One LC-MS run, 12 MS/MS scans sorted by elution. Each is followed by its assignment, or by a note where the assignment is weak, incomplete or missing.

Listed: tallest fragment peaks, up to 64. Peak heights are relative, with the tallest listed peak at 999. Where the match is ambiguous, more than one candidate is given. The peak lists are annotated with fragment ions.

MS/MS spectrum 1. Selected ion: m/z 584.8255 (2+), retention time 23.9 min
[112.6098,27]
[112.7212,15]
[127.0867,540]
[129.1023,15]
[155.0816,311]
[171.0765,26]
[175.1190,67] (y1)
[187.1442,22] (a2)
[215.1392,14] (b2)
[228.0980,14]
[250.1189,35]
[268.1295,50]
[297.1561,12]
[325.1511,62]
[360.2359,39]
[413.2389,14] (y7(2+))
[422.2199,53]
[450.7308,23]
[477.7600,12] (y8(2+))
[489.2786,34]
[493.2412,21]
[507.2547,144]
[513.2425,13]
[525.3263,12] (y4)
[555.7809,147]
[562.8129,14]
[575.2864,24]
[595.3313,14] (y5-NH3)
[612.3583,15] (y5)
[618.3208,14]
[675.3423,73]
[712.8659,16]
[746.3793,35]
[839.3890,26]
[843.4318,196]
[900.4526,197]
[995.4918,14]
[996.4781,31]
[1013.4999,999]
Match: TLENVSPPRR (probable, 90%)
Share of listed intensity explained: 5% | Source protein: Fibronectin (FN1, P02751) | Location: 1901-1910

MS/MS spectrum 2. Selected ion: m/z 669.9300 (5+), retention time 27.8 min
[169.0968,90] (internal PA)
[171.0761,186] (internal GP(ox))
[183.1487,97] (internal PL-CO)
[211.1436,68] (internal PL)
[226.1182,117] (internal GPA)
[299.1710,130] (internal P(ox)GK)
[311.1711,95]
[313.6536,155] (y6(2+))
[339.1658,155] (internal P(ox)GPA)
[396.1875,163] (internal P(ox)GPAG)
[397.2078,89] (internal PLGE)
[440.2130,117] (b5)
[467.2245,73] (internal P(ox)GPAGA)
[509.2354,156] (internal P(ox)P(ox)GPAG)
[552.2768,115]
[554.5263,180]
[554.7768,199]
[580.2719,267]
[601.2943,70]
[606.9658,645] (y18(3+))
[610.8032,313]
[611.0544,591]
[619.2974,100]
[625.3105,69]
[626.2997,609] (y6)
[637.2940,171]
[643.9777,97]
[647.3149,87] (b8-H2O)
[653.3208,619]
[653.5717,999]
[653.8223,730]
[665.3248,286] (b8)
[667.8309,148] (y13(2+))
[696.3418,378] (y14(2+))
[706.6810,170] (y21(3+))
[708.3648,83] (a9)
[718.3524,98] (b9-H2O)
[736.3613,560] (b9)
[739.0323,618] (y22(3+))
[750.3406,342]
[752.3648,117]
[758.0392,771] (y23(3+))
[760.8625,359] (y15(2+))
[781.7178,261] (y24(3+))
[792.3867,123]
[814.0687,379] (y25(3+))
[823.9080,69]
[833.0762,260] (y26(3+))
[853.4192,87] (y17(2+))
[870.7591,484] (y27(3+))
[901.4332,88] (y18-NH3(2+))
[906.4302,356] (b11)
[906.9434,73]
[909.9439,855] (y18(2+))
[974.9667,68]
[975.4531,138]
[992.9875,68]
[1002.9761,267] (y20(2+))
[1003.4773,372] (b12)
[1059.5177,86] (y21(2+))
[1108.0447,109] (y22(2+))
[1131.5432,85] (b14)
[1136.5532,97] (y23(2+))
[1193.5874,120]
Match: VGP(ox)P(ox)GPAGAP(ox)GPAGPLGEP(ox)GKEGPP(ox)GLRGDP(ox)GSHGR (outside chance, 25%); else VGPP(ox)GP(ox)AGAP(ox)GPAGPLGEP(ox)GKEGPP(ox)GLRGDP(ox)GSHGR (outside chance, 10%); else something unlisted (favoured, 65%)
The doubt is over which residue is modified.

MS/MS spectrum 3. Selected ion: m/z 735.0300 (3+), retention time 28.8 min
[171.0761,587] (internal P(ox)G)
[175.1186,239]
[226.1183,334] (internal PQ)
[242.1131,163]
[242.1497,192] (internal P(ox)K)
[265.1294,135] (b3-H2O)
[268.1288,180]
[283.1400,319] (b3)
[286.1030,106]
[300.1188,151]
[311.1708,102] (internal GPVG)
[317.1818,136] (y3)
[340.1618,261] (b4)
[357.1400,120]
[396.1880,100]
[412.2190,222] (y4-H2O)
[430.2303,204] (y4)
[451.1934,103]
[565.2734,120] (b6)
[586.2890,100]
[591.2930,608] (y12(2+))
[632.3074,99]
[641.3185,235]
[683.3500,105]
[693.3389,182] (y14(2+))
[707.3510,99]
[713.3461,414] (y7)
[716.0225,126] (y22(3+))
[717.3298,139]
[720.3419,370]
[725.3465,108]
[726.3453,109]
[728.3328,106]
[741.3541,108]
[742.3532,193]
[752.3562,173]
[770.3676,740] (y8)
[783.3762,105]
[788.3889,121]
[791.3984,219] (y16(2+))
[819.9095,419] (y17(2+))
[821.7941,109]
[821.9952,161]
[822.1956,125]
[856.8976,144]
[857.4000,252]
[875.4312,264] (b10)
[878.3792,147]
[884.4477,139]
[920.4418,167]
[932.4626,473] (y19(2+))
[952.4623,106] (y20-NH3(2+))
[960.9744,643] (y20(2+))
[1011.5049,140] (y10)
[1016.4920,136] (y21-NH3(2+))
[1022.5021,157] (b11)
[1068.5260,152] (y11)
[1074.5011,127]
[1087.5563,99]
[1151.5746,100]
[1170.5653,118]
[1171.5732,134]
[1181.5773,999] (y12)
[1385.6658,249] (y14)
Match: GPQGPQGPVGFP(ox)GP(ox)KGP(ox)P(ox)GP(ox)P(ox)GK (favoured, 75%); else something unlisted (outside chance, 25%)

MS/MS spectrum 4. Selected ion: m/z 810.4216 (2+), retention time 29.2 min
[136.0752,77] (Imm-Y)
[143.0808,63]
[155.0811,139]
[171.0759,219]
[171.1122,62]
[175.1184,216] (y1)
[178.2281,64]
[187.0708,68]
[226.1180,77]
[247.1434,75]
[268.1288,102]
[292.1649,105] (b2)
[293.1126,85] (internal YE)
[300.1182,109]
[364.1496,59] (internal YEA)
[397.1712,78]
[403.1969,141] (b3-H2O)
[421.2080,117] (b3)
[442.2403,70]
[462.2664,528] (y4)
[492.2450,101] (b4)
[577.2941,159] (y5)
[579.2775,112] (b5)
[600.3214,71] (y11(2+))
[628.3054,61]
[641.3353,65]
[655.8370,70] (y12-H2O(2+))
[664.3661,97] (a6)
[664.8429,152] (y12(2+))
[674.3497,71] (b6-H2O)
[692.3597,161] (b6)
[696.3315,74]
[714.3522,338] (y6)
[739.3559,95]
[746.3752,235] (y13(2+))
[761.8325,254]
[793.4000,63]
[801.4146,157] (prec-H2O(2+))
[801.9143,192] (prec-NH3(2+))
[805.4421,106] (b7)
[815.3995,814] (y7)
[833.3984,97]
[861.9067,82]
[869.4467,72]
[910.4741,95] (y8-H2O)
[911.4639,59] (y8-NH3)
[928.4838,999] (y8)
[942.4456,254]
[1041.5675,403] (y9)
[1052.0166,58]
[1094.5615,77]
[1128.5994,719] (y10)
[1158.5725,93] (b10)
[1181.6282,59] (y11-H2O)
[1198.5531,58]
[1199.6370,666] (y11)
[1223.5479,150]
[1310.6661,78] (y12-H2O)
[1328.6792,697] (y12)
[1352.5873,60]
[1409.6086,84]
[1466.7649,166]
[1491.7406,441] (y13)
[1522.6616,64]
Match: KYEASILTHDSSIR (secure, 99%)
Share of listed intensity explained: 74% | Source protein: Fibrinogen gamma chain (FGG, P02679) | Location: 121-134

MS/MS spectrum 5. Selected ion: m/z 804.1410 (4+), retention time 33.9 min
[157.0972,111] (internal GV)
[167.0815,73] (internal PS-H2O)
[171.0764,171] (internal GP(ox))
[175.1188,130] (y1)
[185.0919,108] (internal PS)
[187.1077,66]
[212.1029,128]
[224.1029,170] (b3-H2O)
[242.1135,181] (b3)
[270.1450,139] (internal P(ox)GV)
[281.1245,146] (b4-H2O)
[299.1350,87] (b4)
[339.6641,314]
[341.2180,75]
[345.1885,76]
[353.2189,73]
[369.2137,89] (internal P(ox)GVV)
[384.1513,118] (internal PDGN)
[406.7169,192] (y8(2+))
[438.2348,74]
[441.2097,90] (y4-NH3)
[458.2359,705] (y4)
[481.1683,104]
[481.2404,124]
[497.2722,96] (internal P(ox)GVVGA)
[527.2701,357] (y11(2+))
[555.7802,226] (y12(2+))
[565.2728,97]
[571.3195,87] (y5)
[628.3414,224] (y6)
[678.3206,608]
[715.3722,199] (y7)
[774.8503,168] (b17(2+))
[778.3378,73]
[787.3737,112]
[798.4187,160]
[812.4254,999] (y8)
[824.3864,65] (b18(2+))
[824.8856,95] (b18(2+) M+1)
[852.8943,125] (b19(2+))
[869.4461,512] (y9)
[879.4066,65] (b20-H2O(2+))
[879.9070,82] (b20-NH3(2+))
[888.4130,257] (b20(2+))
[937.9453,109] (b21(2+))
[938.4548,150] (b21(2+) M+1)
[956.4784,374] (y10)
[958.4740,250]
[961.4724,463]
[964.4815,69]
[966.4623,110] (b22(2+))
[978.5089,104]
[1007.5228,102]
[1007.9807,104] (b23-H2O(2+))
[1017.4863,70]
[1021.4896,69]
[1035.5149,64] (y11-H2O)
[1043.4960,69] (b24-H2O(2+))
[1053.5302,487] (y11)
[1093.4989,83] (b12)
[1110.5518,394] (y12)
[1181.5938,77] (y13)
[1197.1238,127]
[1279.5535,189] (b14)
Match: GPSGP(ox)P(ox)GPDGNKGEP(ox)GVVGAVGTAGPSGPSGLPGER (outside chance, 35%); else GPSGPP(ox)GP(ox)DGNKGEP(ox)GVVGAVGTAGPSGPSGLPGER (outside chance, 35%); else something unlisted (outside chance, 30%)
The doubt is over which residue is modified.

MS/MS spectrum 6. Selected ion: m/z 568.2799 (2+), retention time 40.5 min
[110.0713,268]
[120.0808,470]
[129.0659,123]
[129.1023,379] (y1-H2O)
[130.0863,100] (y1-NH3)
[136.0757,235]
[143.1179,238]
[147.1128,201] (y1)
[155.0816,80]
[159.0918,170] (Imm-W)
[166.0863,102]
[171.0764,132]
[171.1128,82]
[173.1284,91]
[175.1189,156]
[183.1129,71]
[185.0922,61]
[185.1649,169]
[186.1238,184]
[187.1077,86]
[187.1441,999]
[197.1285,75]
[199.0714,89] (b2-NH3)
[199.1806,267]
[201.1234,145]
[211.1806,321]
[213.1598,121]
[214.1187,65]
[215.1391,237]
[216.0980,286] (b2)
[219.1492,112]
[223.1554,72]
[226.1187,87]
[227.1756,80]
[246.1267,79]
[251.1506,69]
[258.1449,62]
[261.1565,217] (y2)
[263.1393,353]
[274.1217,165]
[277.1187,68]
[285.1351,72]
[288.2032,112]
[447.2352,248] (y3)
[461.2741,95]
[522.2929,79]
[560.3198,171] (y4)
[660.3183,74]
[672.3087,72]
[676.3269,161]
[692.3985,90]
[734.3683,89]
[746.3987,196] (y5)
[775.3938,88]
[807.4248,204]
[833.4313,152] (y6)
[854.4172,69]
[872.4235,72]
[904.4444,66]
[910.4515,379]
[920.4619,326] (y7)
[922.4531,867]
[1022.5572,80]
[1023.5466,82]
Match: TNSSWLWNK (secure, 99%)
Share of listed intensity explained: 23% | Source protein: Cytosol aminopeptidase (LAP3, P28838) | Location: 409-417

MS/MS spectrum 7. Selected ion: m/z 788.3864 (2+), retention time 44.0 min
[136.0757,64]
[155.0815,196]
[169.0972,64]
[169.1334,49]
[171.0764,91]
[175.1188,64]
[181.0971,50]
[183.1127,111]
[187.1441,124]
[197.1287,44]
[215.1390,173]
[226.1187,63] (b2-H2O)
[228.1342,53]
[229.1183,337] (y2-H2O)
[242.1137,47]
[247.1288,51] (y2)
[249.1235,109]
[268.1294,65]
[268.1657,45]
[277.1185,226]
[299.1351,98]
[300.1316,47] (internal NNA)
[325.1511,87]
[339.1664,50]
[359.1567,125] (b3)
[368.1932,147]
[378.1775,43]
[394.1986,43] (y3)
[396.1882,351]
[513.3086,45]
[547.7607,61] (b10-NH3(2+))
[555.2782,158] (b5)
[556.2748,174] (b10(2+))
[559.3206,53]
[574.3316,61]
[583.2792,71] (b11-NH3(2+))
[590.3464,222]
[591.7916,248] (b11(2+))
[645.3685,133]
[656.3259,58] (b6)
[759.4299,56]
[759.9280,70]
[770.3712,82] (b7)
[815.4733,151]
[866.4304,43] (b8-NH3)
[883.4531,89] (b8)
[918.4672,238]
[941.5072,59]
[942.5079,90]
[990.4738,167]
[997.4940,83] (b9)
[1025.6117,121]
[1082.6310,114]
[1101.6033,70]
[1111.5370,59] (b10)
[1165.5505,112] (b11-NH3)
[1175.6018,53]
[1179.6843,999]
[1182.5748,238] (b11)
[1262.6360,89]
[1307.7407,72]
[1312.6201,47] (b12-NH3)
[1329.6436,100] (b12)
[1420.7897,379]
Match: KDDPVTNLNNAFEV (secure, 99%)
Share of listed intensity explained: 29% | Source protein: Alpha-actinin-4 (ACTN4, O43707) | Location: 217-230

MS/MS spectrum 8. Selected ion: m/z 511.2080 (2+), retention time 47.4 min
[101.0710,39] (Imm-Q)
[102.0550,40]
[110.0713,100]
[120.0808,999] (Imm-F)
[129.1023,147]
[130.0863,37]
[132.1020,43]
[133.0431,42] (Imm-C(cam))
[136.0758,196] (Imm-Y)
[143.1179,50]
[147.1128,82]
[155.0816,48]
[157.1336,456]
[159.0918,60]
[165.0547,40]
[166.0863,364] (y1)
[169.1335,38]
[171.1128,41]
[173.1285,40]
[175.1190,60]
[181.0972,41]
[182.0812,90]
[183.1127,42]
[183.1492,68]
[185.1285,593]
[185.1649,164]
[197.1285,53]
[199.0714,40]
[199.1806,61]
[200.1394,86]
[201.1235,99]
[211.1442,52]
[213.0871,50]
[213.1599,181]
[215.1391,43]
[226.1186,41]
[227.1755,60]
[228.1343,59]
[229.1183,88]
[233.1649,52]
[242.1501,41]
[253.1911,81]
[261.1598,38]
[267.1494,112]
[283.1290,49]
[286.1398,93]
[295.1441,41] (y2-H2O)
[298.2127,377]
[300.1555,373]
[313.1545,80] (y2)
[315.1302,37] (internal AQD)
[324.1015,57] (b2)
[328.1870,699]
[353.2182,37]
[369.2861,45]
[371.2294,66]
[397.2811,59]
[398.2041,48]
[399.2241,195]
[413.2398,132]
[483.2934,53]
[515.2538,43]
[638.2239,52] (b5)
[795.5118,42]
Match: YC(cam)AQDAFF (uncertain, 50%); else something unlisted (uncertain, 50%)

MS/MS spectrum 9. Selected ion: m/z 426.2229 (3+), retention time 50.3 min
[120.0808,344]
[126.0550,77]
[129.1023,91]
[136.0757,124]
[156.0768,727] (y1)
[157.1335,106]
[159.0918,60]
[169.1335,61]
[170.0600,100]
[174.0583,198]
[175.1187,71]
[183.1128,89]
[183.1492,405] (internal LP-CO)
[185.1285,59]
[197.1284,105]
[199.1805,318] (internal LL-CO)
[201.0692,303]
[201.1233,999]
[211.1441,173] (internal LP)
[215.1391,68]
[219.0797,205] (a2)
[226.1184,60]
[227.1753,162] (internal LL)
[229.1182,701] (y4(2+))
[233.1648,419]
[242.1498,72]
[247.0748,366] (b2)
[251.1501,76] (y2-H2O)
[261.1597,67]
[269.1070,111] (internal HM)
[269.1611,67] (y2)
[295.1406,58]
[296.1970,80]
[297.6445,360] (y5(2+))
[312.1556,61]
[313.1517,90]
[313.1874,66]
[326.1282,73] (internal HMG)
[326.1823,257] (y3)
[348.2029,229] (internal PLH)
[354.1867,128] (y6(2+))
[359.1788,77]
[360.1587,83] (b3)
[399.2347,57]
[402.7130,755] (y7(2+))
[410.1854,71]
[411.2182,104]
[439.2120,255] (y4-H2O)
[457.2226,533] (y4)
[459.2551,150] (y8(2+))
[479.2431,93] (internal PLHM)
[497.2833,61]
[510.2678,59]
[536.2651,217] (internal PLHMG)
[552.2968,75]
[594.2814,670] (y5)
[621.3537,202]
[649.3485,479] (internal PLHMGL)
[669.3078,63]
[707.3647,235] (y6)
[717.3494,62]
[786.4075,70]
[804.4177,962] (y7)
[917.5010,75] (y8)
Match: MDLLPLHMGLH (secure, 99%)
Share of listed intensity explained: 65% | Source protein: Protein-glutamine gamma-glutamyltransferase 2 (TGM2, P21980) | Location: 652-662

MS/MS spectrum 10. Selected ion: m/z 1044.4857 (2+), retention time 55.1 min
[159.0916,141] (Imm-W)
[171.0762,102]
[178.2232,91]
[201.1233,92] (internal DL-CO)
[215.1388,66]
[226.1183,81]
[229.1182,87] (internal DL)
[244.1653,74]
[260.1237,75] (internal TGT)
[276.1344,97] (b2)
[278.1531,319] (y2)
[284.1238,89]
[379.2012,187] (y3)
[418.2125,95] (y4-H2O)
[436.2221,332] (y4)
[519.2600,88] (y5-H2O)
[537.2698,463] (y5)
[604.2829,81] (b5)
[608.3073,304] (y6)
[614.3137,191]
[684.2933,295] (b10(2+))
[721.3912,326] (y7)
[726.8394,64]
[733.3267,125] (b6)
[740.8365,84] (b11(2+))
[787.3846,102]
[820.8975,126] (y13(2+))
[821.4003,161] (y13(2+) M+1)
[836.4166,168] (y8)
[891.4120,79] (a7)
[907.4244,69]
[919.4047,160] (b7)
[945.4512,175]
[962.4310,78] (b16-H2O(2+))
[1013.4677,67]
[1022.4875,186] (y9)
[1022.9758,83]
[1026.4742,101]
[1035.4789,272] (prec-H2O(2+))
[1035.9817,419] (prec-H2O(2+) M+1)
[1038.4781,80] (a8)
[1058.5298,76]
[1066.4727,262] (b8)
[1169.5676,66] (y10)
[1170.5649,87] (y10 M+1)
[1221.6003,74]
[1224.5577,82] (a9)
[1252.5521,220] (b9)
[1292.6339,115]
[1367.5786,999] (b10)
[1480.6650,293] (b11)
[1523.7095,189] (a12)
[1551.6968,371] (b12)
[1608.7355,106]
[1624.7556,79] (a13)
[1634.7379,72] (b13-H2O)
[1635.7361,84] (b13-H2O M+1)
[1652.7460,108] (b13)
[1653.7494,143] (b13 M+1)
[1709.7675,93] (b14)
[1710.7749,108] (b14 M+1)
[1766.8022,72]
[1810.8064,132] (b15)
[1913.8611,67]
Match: FQGDREWFWDLATGTMK (secure, 99%)
Share of listed intensity explained: 82% | Source protein: Hemopexin (HPX, P02790) | Location: 162-178

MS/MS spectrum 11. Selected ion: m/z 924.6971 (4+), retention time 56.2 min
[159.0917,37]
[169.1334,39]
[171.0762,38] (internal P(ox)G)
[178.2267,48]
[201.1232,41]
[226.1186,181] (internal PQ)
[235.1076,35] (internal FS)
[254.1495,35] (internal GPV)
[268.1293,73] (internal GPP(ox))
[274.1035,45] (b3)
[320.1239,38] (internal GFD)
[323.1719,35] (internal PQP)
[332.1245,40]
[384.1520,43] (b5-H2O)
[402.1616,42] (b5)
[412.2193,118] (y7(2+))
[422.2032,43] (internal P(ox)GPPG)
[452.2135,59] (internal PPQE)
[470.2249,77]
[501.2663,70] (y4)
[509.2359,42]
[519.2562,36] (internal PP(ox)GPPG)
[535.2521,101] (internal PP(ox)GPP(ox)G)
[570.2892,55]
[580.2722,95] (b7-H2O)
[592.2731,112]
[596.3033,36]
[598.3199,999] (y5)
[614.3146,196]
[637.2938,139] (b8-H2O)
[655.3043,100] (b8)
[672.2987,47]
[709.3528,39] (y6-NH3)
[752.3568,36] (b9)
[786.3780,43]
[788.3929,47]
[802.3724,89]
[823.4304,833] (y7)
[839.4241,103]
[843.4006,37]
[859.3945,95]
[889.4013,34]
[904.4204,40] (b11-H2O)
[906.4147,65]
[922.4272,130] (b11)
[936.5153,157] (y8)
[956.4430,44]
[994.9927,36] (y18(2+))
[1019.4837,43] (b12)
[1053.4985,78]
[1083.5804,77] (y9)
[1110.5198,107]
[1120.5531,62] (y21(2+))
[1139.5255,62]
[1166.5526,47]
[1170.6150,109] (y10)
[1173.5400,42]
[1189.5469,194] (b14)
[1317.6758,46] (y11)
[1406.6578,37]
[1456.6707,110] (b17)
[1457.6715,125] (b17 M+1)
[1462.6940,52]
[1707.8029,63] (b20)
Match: TGDAGPVGPP(ox)GPP(ox)GPP(ox)GPPGPPSAGFDFSFLPQPPQEK (outside chance, 35%); else something unlisted (favoured, 65%)

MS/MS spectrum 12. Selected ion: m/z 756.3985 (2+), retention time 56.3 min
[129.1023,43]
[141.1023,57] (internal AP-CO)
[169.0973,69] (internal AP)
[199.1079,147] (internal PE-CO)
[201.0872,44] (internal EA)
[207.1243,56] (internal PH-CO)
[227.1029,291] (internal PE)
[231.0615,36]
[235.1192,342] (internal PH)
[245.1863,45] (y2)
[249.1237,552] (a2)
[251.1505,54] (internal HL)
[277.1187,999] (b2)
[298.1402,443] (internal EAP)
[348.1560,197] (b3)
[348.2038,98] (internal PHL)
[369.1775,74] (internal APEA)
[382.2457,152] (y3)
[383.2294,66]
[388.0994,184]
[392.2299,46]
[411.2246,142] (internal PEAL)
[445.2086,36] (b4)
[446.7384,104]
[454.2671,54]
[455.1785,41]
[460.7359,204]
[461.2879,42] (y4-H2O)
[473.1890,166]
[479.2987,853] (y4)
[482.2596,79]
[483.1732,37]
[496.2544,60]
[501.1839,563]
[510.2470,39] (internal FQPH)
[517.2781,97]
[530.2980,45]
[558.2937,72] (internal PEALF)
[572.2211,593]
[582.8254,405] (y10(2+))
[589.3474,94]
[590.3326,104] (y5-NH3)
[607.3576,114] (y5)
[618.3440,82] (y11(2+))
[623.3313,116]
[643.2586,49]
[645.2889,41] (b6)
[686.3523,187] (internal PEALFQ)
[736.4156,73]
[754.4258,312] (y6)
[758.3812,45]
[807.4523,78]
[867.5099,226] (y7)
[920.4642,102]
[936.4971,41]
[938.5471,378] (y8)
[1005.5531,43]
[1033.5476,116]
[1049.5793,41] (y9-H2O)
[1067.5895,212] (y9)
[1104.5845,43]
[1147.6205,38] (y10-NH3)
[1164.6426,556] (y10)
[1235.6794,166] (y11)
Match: FEAPEALFQPHLI (secure, 99%)
Share of listed intensity explained: 70% | Source protein: Actin-related protein 2 (ACTR2, P61160) | Location: 259-271

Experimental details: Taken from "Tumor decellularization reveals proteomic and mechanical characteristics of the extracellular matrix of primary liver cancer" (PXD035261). The sample derives from Homo sapiens. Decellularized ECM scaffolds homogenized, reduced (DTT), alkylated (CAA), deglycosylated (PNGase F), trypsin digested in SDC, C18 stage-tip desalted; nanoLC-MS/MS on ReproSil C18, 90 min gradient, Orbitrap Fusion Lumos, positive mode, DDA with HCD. The peptides result from digestion with trypsin. Measured on Orbitrap Fusion Lumos (HCD).